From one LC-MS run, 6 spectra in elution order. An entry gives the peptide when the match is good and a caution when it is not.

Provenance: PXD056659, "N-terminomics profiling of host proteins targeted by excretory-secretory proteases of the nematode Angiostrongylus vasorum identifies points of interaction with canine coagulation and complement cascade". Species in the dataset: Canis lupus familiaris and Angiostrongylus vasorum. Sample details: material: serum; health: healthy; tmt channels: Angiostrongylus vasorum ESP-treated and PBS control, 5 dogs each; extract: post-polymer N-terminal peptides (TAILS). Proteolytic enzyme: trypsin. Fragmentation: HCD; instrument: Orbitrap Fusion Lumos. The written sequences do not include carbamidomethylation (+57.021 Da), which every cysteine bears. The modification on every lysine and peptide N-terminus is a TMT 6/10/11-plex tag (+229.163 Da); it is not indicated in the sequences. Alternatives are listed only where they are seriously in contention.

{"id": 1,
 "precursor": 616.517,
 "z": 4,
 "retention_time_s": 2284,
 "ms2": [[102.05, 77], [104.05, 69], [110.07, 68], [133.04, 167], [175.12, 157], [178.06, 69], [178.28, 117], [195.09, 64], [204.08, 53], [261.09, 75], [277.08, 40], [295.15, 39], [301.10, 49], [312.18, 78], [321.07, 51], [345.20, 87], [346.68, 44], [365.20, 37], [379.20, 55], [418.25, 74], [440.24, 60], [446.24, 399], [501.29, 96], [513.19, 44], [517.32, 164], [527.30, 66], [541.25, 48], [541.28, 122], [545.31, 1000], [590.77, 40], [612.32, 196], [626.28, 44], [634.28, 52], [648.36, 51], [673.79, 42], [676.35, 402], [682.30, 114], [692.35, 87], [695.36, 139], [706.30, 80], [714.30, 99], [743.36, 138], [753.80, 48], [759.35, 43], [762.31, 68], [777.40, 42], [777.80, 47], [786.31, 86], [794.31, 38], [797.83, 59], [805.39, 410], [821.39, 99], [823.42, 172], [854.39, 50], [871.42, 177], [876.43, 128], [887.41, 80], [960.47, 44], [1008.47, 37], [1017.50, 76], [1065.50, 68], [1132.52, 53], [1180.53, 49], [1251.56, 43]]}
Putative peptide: DTVM[Oxidation]EACCADGHQMATQHR, probability 0.99
Explained intensity: 59% | Bonds covered: 18 of 18 | Protein: Fibulin-1 (FBLN1, A0A8P0P8W2) | Cleavage: one end was not made by the enzyme | Order not fixed by the main ion series: none
Labelled peaks: {"102.05": "imm. E", "104.05": "imm. M", "110.07": "imm. H", "133.04": "imm. C(cam)", "175.12": "y1", "195.09": "internal GH", "277.08": "internal M[Oxidation]E", "295.15": "y2-NH3", "312.18": "y2", "321.07": "internal CC", "345.20": "b1", "418.25": "a2", "440.24": "y3", "446.24": "b2", "517.32": "a3", "527.30": "b3-H2O", "541.28": "y4", "545.31": "b3", "590.77": "y10++", "612.32": "y5", "626.28": "y11++", "692.35": "b4", "706.30": "y12++", "743.36": "y6", "777.80": "y13-NH3++", "786.31": "y13++", "821.39": "b5", "854.39": "y7-NH3", "871.42": "y7", "1008.47": "y8", "1065.50": "y9", "1180.53": "y10", "1251.56": "y11"}

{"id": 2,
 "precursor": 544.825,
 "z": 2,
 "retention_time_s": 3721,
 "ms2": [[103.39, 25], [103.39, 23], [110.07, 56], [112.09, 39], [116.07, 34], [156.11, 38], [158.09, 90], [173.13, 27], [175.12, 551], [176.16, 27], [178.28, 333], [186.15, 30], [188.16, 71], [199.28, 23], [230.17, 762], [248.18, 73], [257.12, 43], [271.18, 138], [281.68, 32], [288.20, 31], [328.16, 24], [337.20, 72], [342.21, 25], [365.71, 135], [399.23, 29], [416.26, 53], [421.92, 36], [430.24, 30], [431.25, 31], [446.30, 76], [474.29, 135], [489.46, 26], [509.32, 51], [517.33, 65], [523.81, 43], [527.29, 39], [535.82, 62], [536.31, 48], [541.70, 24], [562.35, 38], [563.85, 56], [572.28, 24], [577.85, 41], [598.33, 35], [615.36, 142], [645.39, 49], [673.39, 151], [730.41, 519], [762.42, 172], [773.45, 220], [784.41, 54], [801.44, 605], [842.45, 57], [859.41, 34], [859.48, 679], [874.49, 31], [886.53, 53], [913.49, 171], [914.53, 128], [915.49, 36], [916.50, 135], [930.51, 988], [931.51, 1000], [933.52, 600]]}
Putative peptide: PFAQGALR, probability 0.99
Explained intensity: 46% | Bonds covered: 6 of 7 | Cleavage: one end was not made by the enzyme | Order not fixed by the main ion series: A3-Q4
Labelled peaks: {"112.09": "imm. R-NH3", "158.09": "y1-NH3", "175.12": "y1", "230.17": "intact tag", "257.12": "internal AQG", "271.18": "y2-NH3", "288.20": "y2", "328.16": "internal AQGA", "342.21": "y3-NH3", "399.23": "y4-NH3", "416.26": "y4", "446.30": "a2", "474.29": "b2", "517.33": "a3", "527.29": "y5-NH3", "535.82": "prec-H2O++", "536.31": "prec-NH3++", "598.33": "y6-NH3", "615.36": "y6", "645.39": "a4", "673.39": "b4", "730.41": "b5", "762.42": "y7", "773.45": "a6", "784.41": "b6-NH3", "801.44": "b6", "886.53": "a7", "914.53": "b7"}

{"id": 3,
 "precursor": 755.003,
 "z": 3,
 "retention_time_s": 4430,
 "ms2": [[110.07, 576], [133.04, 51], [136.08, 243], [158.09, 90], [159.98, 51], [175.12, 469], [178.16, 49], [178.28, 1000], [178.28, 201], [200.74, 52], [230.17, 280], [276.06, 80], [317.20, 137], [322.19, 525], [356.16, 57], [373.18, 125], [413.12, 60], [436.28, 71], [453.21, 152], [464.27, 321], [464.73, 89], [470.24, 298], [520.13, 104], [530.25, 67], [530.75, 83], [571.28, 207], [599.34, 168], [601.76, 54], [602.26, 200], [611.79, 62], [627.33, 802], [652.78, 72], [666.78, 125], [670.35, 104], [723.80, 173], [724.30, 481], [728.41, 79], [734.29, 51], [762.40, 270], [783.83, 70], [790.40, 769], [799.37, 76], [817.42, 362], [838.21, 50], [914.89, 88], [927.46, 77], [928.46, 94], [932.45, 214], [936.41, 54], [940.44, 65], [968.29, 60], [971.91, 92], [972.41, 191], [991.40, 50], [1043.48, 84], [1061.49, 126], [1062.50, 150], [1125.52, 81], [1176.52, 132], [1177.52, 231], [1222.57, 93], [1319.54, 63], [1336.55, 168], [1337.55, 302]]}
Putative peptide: SFYYHCDEDFVTPS[Dehydrated]ER, probability 0.65 / SFYYHCDEDFVTPSE[Dehydrated]R, probability 0.25
The peaks do not settle the modification site.
Protein: Complement factor H (CFH, A0A8C0S2A6)
Labelled peaks (top candidate): {"110.07": "imm. H", "133.04": "imm. C(cam)", "136.08": "imm. Y", "158.09": "y1-NH3", "175.12": "y1", "230.17": "intact tag", "276.06": "internal CD", "317.20": "b1", "356.16": "y3-NH3", "373.18": "y3", "413.12": "internal HCD", "436.28": "a2", "453.21": "y4-NH3", "464.27": "b2", "470.24": "y4", "520.13": "internal CDED", "571.28": "y5", "599.34": "a3", "601.76": "b7++", "627.33": "b3", "670.35": "y6", "723.80": "b9++", "762.40": "a4", "790.40": "b4", "817.42": "y7", "927.46": "b5", "932.45": "y8", "1043.48": "y9-H2O", "1061.49": "y9", "1062.50": "y9 13C", "1176.52": "y10", "1336.55": "y11"}

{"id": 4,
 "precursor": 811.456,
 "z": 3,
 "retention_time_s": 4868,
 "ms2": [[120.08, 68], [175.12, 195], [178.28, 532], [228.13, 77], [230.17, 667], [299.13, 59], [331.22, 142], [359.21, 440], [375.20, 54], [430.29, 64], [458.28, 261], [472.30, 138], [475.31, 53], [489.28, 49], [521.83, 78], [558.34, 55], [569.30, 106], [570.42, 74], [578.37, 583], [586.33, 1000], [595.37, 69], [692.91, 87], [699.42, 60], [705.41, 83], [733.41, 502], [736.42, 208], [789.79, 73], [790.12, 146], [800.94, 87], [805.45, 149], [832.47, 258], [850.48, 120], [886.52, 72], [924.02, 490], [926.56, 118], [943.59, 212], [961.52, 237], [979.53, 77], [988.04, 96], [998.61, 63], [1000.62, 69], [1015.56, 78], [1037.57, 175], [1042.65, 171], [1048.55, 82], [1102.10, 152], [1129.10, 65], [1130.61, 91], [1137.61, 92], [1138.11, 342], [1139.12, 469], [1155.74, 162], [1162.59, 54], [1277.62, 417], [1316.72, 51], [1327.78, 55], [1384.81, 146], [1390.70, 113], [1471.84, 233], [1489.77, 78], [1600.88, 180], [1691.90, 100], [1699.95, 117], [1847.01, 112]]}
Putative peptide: EVQFVESGGDLVKPGGSLR, probability 0.75 / something unlisted, probability 0.25
Labelled peaks: {"120.08": "imm. F", "175.12": "y1", "228.13": "internal VQ", "230.17": "intact tag", "299.13": "internal PGGS", "331.22": "a1", "359.21": "b1", "375.20": "internal VQF", "430.29": "a2", "458.28": "b2", "472.30": "y7++", "489.28": "y5", "521.83": "y8++", "558.34": "a3", "570.42": "internal LVK", "578.37": "y9++", "586.33": "b3", "692.91": "y12++", "705.41": "a4", "733.41": "b4", "736.42": "y13++", "800.94": "y14++", "805.45": "prec-H2O+++", "832.47": "b5", "850.48": "y15++", "924.02": "b13++", "926.56": "y7-NH3", "943.59": "y7", "961.52": "b6", "979.53": "y17-NH3++", "988.04": "y17++", "1037.57": "y18++", "1042.65": "y8", "1048.55": "b7", "1155.74": "y9", "1162.59": "b9", "1277.62": "b10", "1327.78": "y11", "1384.81": "y12", "1390.70": "b11", "1471.84": "y13", "1489.77": "b12", "1600.88": "y14", "1699.95": "y15", "1847.01": "b13"}

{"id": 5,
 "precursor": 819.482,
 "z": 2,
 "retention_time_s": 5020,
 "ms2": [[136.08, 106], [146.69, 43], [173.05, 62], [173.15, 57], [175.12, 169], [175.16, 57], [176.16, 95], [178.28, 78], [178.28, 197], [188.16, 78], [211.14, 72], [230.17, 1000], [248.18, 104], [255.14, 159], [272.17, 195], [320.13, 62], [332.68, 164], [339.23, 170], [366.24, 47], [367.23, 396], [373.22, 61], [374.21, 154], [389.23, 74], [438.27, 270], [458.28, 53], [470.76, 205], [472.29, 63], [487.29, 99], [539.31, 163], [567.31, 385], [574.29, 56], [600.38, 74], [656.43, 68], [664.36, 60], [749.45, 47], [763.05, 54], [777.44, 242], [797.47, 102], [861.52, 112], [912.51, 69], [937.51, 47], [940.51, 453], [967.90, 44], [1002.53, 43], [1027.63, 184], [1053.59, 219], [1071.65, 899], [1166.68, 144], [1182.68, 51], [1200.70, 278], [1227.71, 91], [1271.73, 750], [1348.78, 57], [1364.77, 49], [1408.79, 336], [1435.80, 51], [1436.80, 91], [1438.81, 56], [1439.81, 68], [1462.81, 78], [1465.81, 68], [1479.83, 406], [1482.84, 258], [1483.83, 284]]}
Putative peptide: HAEPLYILVTPR, probability 0.99
Explained intensity: 66% | Bonds covered: 11 of 11 | Protein: Complement C3 (LOC484960, A0A8C0P4C6) | Cleavage: one end was not made by the enzyme | Order not fixed by the main ion series: none
Labelled peaks: {"136.08": "imm. Y", "175.12": "y1", "211.14": "internal PL", "230.17": "intact tag", "255.14": "y2-NH3", "272.17": "y2", "339.23": "a1", "367.23": "b1", "373.22": "y3", "374.21": "internal PLY", "438.27": "b2", "470.76": "b6++", "472.29": "y4", "487.29": "internal PLYI", "539.31": "a3", "567.31": "b3", "600.38": "internal PLYIL", "664.36": "b4", "749.45": "a5", "777.44": "b5", "861.52": "y7", "912.51": "a6", "940.51": "b6", "1053.59": "b7", "1071.65": "y9", "1166.68": "b8", "1182.68": "y10-H2O", "1200.70": "y10", "1271.73": "y11", "1348.78": "b10-H2O"}

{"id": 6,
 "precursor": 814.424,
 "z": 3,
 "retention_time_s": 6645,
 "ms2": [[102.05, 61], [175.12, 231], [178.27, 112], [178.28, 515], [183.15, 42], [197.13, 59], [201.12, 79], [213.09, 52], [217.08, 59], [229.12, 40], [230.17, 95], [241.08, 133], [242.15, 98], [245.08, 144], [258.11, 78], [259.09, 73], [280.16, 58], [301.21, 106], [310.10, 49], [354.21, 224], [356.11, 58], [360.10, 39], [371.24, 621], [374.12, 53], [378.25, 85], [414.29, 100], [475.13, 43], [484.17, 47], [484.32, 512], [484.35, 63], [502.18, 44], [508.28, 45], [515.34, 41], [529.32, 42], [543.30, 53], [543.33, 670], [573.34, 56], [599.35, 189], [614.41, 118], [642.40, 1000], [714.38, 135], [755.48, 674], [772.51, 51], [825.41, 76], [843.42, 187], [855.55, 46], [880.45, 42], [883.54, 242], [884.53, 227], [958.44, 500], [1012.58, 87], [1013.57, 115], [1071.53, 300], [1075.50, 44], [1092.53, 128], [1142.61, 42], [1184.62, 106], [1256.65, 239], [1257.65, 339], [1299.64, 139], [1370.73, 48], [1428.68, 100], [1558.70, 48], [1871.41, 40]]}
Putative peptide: ALEVLQ[Deamidated]EEDLIDEDDIPVR, probability 0.65 / ALEVLQEEDLIDEDDIPVR selected as M+1, probability 0.15 / something unlisted, probability 0.20
Deamidation and a 13C precursor both add about 1 Da.
Labelled peaks (top candidate): {"102.05": "imm. E", "175.12": "y1", "197.13": "internal PV", "201.12": "internal EV-CO", "217.08": "internal ED-CO", "229.12": "internal EV", "230.17": "intact tag", "241.08": "internal Q[Deamidated]E-H2O", "245.08": "internal ED", "259.09": "internal Q[Deamidated]E", "301.21": "b1", "354.21": "y3-NH3", "356.11": "internal EED-H2O", "360.10": "internal DED", "371.24": "y3", "374.12": "internal EED", "414.29": "b2", "475.13": "internal DEDD", "484.32": "y4", "515.34": "a3", "543.33": "b3", "599.35": "y5", "614.41": "a4", "642.40": "b4", "714.38": "y6", "755.48": "b5", "825.41": "y7-H2O", "843.42": "y7", "884.53": "b6", "958.44": "y8", "1013.57": "b7", "1071.53": "y9", "1142.61": "b8", "1184.62": "y10", "1257.65": "b9", "1299.64": "y11", "1370.73": "b10", "1428.68": "y12"}